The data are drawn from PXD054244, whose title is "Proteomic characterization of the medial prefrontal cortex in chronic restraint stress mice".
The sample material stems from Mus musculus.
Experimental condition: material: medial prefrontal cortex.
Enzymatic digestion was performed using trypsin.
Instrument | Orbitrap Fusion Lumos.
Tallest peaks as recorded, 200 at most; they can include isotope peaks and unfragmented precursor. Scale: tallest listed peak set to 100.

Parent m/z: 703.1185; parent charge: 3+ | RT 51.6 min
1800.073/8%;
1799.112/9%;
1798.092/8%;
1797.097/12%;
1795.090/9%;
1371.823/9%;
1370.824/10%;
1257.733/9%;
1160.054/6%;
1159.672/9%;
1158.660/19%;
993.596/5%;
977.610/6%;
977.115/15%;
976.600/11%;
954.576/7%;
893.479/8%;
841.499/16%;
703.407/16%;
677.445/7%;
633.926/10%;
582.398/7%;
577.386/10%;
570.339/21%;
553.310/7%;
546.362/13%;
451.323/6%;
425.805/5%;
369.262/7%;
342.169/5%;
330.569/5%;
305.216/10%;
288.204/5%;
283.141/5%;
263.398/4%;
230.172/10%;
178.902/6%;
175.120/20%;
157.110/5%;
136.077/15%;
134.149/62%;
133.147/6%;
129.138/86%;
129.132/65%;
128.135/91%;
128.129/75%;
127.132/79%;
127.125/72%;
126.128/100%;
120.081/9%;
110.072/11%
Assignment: [+304.2071]-K[+304.2071]LVGFISAIPANIR
How sure: 0.99
Modifications: a TMTpro tag on the N-terminus and a TMTpro tag on K1 | Calculated monoisotopic mass: 2106.3174 Da | Intensity explained: 81% | Cleavages seen: 9 of 13 | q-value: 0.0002 | Protein match: Glycylpeptide N-tetradecanoyltransferase 2 (Nmt2, O70311) | Taxon: Mus musculus | Observed mass: 2106.334 Da | Residues whose order the peaks leave open: G4-F5, A8-I9, P10-N12
Assignments: 120.081 (imm(F)), 126.128 (reporter), 127.125 (reporter), 127.132 (reporter), 128.129 (reporter), 128.135 (reporter), 129.132 (reporter), 129.138 (reporter), 133.147 (reporter), 134.149 (reporter), 157.110 (y1-18), 175.120 (y1), 283.141 (PAN internal), 288.204 (y2), 305.216 (whole tag), 369.262 (b1^2+), 425.805 (b2^2+), 553.310 (y5-17), 570.339 (y5), 577.386 (b5^2+), 633.926 (b6^2+), 677.445 (b7^2+), 841.499 (y8), 954.576 (y9), 1158.660 (y11), 1159.672 (y11 13C), 1257.733 (y12), 1370.824 (y13), 1371.823 (y13 13C)